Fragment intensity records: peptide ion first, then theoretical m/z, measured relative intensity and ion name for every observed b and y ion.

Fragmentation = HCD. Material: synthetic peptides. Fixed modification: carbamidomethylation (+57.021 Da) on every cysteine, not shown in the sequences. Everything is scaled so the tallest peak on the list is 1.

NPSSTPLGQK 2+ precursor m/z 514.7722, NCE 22
<pre>
(147.113,0.060) [y1]
(212.103,0.300) [b2]
(271.668,0.010) [y5^2]
(275.171,0.010) [y2]
(299.135,0.060) [b3]
(332.193,0.090) [y3]
(386.167,0.030) [b4]
(409.224,0.070) [y8^2]
(445.277,0.020) [y4]
(457.751,1.000) [y9^2]
(487.215,0.040) [b5]
(542.330,0.430) [y5]
(643.377,0.140) [y6]
(697.352,0.010) [b7]
(730.409,0.230) [y7]
(817.441,0.240) [y8]
(882.432,0.010) [b9]
(914.494,0.010) [y9]
</pre>

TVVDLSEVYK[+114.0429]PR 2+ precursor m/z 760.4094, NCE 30
<pre>
(175.119,0.040) [y1]
(201.123,0.650) [b2]
(272.172,0.330) [y2]
(300.192,0.090) [b3]
(415.219,0.300) [b4]
(496.762,0.020) [y7^2]
(514.310,0.250) [y3]
(528.303,0.060) [b5]
(615.335,0.040) [b6]
(660.351,0.050) [y10^2]
(677.373,0.580) [y4]
(744.377,0.040) [b7]
(776.441,0.380) [y5]
(843.446,0.030) [b8]
(905.484,0.380) [y6]
(992.516,1.000) [y7]
(1105.600,0.250) [y8]
(1220.627,0.490) [y9]
(1248.647,0.030) [b10]
(1319.695,0.320) [y10]
</pre>

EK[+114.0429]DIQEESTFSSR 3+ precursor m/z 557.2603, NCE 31
<pre>
(175.119,0.100) [y1]
(248.629,0.040) [y4^2]
(262.151,0.070) [y2]
(299.153,0.050) [y5^2]
(342.669,0.030) [y6^2]
(349.183,0.430) [y3]
(364.682,0.030) [b5^2]
(372.188,0.070) [b2]
(429.204,0.040) [b6^2]
(487.215,0.060) [b3]
(496.251,0.670) [y4]
(597.299,0.520) [y5]
(600.299,0.120) [b4]
(684.331,1.000) [y6]
(728.357,0.180) [b5]
(813.374,0.360) [y7]
(857.400,0.190) [b6]
(942.416,0.320) [y8]
(986.443,0.050) [b7]
</pre>

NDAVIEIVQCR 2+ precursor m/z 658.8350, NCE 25
<pre>
(175.119,0.020) [y1]
(230.077,0.260) [b2]
(301.114,0.630) [b3]
(335.150,0.070) [y2]
(400.183,0.460) [b4]
(459.247,0.020) [y7^2]
(463.208,0.140) [y3]
(513.267,0.090) [b5]
(562.277,0.220) [y4]
(642.309,0.070) [b6]
(675.361,0.200) [y5]
(755.393,0.050) [b7]
(804.403,0.530) [y6]
(854.462,0.020) [b8]
(917.487,1.000) [y7]
(1016.556,0.250) [y8]
(1087.593,0.090) [y9]
</pre>

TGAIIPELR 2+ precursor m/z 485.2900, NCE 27
<pre>
(159.076,0.220) [b2]
(175.119,0.020) [y1]
(230.114,0.470) [b3]
(257.653,0.040) [y4^2]
(288.203,0.110) [y2]
(314.195,0.030) [y5^2]
(343.198,0.360) [b4]
(456.282,0.070) [b5]
(514.298,1.000) [y4]
(627.382,0.520) [y5]
(740.466,0.230) [y6]
(811.504,0.080) [y7]
(868.525,0.040) [y8]
</pre>

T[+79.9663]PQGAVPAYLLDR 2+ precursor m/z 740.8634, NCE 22
<pre>
(175.119,0.040) [y1]
(279.074,0.050) [b2]
(290.146,0.030) [y2]
(403.230,0.050) [y3]
(407.133,0.090) [b3]
(424.237,0.030) [y7^2]
(464.154,0.050) [b4]
(516.314,0.030) [y4]
(535.191,0.140) [b5]
(601.830,0.260) [y11^2]
(634.260,0.290) [b6]
(650.356,0.290) [y12^2]
(679.377,0.030) [y5]
(847.467,1.000) [y7]
(946.536,0.250) [y8]
(1017.573,0.080) [y9]
(1074.594,0.340) [y10]
(1078.497,0.020) [b10]
(1191.581,0.020) [b11]
(1202.653,0.060) [y11]
</pre>

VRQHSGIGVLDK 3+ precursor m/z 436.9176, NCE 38
<pre>
(147.113,0.870) [y1]
(256.177,0.200) [b2]
(261.151,0.390) [b4^2]
(262.140,0.780) [y2]
(304.667,0.360) [b5^2]
(333.178,0.880) [b6^2]
(375.224,0.420) [y3]
(384.235,0.200) [b3]
(389.720,0.180) [b7^2]
(418.230,1.000) [b8^2]
(467.764,0.090) [b9^2]
(474.292,0.060) [y4]
(521.294,0.370) [b4]
(531.314,0.350) [y5]
(608.326,0.060) [b5]
(644.398,0.050) [y6]
(665.348,0.380) [b6]
(701.419,0.070) [y7]
(778.432,0.050) [b7]
(788.451,0.040) [y8]
(835.453,0.320) [b8]
(934.522,0.070) [b9]
</pre>

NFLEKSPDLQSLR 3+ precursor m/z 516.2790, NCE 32
<pre>
(175.119,0.250) [y1]
(252.150,0.030) [y4^2]
(262.119,0.440) [b2]
(288.203,0.100) [y2]
(308.692,0.040) [y5^2]
(375.235,0.730) [y3]
(414.732,0.260) [y7^2]
(503.294,0.770) [y4]
(522.296,0.530) [y9^2]
(586.817,0.280) [y10^2]
(616.378,0.520) [y5]
(643.359,0.450) [y11^2]
(716.893,0.080) [y12^2]
(719.372,0.050) [b6]
(731.405,0.170) [y6]
(828.457,1.000) [y7]
(915.489,0.760) [y8]
(931.452,0.060) [b8]
(1043.584,0.140) [y9]
(1172.627,0.020) [y10]
</pre>

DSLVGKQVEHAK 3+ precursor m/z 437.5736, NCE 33
<pre>
(147.113,0.330) [y1]
(203.066,0.310) [b2]
(218.150,0.190) [y2]
(242.629,0.010) [y4^2]
(292.164,0.020) [y5^2]
(316.150,0.090) [b3]
(355.209,0.170) [y3]
(415.219,0.030) [b4]
(420.240,0.190) [y7^2]
(448.751,0.960) [y8^2]
(484.251,0.180) [y4]
(498.285,1.000) [y9^2]
(547.285,0.010) [b10^2]
(554.827,0.380) [y10^2]
(583.320,0.240) [y5]
(598.343,0.090) [y11^2]
(711.378,0.270) [y6]
(728.394,0.020) [b7]
(839.473,0.030) [y7]
(896.495,0.190) [y8]
</pre>